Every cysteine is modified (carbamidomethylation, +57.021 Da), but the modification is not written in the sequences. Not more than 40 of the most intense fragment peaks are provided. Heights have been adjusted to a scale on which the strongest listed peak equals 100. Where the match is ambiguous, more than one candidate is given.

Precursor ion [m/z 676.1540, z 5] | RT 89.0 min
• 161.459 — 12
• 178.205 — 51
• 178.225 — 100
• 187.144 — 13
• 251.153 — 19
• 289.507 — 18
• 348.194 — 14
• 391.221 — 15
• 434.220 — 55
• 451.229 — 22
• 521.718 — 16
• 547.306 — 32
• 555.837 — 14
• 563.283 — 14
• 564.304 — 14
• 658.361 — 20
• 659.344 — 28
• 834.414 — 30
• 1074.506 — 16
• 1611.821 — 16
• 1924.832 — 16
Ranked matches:
1. LHEAICSSTK[GG]LLK[GG]FYELPALSAEIVCR (35%)
Peaks accounted for: {"b2": 251.153, "y3": 434.220, "b4": 451.229, "y4": 547.306, "b5": 564.304, "y7": 834.414}

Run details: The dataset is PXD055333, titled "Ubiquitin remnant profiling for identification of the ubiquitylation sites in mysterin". organism=Homo sapiens. Digest: trypsin. Spectra from Orbitrap Fusion Lumos, fragmentation method HCD.